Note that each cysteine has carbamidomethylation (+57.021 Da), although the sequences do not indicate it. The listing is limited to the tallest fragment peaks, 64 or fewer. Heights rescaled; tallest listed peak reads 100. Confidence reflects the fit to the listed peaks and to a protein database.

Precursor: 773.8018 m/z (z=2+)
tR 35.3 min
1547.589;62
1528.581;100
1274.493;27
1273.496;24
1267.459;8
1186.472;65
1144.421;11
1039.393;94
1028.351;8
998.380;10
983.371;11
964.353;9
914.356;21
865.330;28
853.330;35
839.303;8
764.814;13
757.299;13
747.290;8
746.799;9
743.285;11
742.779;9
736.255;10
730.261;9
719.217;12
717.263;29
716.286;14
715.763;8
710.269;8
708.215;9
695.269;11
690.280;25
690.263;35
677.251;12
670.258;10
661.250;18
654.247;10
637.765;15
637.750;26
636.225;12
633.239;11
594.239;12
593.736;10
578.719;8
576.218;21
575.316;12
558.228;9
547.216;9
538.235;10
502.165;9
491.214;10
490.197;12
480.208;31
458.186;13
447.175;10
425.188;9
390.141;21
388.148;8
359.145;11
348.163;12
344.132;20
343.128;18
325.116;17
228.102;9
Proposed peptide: DGTSFGEYGGWY[+79.9663]K
Match confidence: very strong
Other possibilities: n/a
Modifications: phosphorylation on Y12
Theoretical neutral mass: 1545.5813 Da
Precursor error: +5.0 ppm
Intensity explained: 37%
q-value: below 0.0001
Measured neutral mass: 1545.589 Da
Stretches of unproven order: G2-T3, G6-E7, Y12-K13
Peak labels: y(8) = 1039.393, y(9) = 1186.472, y(6) = 853.330, y(5) = 690.263, y(10) M+1 = 1274.493, y(10) = 1273.496, b(9) = 914.356, y(3) = 576.218, y(2) = 390.141, b(4)-H2O = 343.128, y(12)^2 = 716.286, y(9)^2 M+1 = 594.239, b(5)-H2O = 490.197, y(4) = 633.239, y(9)^2 = 593.736, b(6)-H2O = 547.216, y(7)-H2O = 964.353

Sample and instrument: Species sampled: Homo sapiens. Recorded for this sample: strain: HEK293T; material: cell lysate; extract: TiO2 phosphopeptide enrichment. The proteins had been digested by trypsin.